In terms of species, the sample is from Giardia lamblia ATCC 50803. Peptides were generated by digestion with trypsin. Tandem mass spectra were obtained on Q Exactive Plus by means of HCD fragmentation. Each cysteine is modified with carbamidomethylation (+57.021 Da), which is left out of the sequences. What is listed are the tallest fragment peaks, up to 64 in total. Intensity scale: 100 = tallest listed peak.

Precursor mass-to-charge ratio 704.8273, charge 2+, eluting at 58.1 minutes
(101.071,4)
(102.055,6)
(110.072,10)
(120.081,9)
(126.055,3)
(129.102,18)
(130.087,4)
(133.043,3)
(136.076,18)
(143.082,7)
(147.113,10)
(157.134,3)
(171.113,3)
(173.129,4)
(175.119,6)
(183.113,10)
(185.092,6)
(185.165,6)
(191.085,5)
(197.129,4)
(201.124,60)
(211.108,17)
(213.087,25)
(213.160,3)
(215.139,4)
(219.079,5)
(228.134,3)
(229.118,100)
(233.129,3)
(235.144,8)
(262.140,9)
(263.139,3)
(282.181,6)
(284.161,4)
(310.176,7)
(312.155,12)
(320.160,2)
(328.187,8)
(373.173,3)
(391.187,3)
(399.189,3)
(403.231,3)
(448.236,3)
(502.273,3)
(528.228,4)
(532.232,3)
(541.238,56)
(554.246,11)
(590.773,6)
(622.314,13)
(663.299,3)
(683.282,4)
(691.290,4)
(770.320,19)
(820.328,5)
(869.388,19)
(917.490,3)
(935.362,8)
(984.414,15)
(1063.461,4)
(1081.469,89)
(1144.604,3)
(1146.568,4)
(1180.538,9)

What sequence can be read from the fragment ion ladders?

The precursor at m/z 704.8273 with charge 2+ has a neutral mass of 1407.640 Da.

y ladder from the C-terminus, baseline water + proton = 19.018:
y1 147.113: +128.095 = K
y2 262.140: +115.027 = D
y4 554.246: +292.106 = maybe E + Y; order not shown
y5 683.282: +129.036 = E
y6 770.320: +87.038 = S
y7 869.388: +99.068 = V
y8 984.414: +115.026 = D
y9 1081.469: +97.055 = P
y10 1180.538: +99.069 = V
Final y -> MH+: 228.11 = maybe D + L/I, or E + V, or M + P; order not shown

Starting from a proton (1.007), the b series reads from the N-terminus:
b2 229.118: +228.111 = maybe D + L/I, or E + V, or M + P; order not shown
b3 328.187: +99.069 = V

The steps fix (228.111 Da)VPDVSE(292.106 Da)DK, where a mass stands for residues that they leave open.

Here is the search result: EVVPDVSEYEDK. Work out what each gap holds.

EV weighs 228.111, for the gap of 228.111.
YE weighs 292.106, for the gap of 292.106.
The peptide's calculated mass is 1407.641 Da.

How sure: near certain, 99%
Assignments:
102.06 a1
129.10 y1-H2O
130.09 y1-NH3
136.08 imm. Y
147.11 y1
185.09 PD-CO internal
197.13 VP internal
201.12 a2
211.11 b2-H2O
213.09 PD internal
229.12 b2
262.14 y2
310.18 b3-H2O
312.16 VPD internal
328.19 b3
373.17 y3-H2O
399.19 PDVS internal
528.23 PDVSE internal
532.23 y9-H2O 2+
541.24 y9 2+
554.25 y4
590.77 y10 2+
683.28 y5
691.29 PDVSEY internal
770.32 y6
869.39 y7
984.41 y8
1063.46 y9-H2O
1081.47 y9
1180.54 y10